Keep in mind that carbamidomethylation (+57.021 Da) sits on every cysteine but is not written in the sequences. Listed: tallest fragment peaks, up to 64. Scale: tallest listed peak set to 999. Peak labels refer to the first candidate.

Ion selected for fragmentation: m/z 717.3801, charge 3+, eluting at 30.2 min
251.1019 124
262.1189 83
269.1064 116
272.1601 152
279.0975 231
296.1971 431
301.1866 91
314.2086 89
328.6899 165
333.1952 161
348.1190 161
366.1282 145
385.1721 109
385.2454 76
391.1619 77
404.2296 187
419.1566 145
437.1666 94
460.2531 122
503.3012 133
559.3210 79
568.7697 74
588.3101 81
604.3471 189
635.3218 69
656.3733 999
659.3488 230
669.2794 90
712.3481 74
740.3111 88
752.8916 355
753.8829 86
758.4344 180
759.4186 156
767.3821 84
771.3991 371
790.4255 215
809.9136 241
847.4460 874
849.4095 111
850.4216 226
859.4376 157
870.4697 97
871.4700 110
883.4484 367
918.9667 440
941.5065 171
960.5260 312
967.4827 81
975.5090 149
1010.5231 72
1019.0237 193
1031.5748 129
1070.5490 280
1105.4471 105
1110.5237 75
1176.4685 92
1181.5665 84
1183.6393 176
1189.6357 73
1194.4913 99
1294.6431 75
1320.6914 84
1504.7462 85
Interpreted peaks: y4 at 460.2531; y5 +V at 559.3210; y6 +P at 656.3733; y6++ at 328.6899; y7 +D at 771.3991; y8 +V at 870.4697; y9 +A at 941.5065; y10 +E at 1070.5490; y11 +L at 1183.6393; y12 +H at 1320.6914; y14++ +PS at 752.8916; y15++ +N at 809.9136; y16++ +F at 883.4484; y17++ +A at 918.9667; y18++ +L at 975.5090; y19++ +S at 1019.0237; b3 +LSL at 314.2086; b4 +A at 385.2454; b3-H2O at 296.1971; int(FN) at 262.1189; int(SLA) at 272.1601
Peptide: LSLAFNPSHLEAVDPVVEGR
ID confidence: 0.99
Calculated monoisotopic mass: 2149.1168 Da | Precursor error: +0.8 ppm | Explained intensity: 45% | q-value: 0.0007 | Termini: one end was not made by the enzyme

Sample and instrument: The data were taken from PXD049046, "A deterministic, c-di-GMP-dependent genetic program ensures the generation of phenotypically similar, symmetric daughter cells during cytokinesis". The biological material was derived from Myxococcus xanthus. Protein digestion was performed with trypsin. Fragmentation: HCD; instrument: Orbitrap Exploris 480.